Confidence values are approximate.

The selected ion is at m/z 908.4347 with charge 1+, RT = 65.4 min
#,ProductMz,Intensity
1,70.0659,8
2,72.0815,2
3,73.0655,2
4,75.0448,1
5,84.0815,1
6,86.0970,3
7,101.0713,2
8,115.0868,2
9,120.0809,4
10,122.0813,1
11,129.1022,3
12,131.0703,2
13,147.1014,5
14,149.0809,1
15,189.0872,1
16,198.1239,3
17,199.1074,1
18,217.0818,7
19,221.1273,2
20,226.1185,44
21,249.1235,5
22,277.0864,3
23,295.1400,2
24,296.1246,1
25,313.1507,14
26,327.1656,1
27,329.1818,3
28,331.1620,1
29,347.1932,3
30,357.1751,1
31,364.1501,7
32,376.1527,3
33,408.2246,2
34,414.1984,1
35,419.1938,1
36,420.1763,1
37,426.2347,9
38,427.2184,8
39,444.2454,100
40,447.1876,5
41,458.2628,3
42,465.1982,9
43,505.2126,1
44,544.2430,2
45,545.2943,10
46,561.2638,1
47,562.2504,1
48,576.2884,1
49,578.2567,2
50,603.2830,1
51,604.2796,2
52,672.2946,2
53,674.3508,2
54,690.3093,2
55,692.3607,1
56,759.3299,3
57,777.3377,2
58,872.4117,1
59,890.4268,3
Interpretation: SEFTPQSI
How sure: 0.99
Modifications: none | Chemical formula: C40H61N9O15 | Intensity explained: 85% | Cleavages seen: 6 of 7 | Source protein: Protein ELYS (AHCTF1, Q8WYP5) | Location: 1195-1202 | Precursor neutral mass: 907.427 Da | Stretches of unproven order: S1-E2
Peak assignments: 70.0659 = imm(P), 86.0970 = imm(L/I), 101.0713 = imm(Q), 120.0809 = imm(F), 189.0872 = a2, 198.1239 = internal-PQ-28, 199.1074 = internal-TP, 217.0818 = b2, 221.1273 = internal-FT-28, 226.1185 = internal-PQ, 249.1235 = internal-FT, 295.1400 = internal-PQS-18, 313.1507 = internal-PQS, 327.1656 = internal-TPQ, 329.1818 = y3-18, 347.1932 = y3, 364.1501 = b3, 414.1984 = internal-TPQS, 426.2347 = y4-18, 427.2184 = y4-17, 444.2454 = y4, 447.1876 = b4-18, 465.1982 = b4, 544.2430 = b5-18, 545.2943 = y5, 562.2504 = b5, 672.2946 = b6-18, 674.3508 = y6-18, 690.3093 = b6, 692.3607 = y6, 759.3299 = b7-18, 777.3377 = b7, 890.4268 = precursor-18

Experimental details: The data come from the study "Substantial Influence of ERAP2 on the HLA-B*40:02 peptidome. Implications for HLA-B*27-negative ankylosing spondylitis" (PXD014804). The sample was obtained from Homo sapiens. Conditions of this sample: strain: HMy2.C1R transfected with HLA-B*40:02; material: B lymphoblastoid cells; extract: HLA class I-bound peptides (W6/32 immunoaffinity, acid elution). There was no protease digestion in this experiment. MS/MS on Q Exactive, fragmentation by HCD.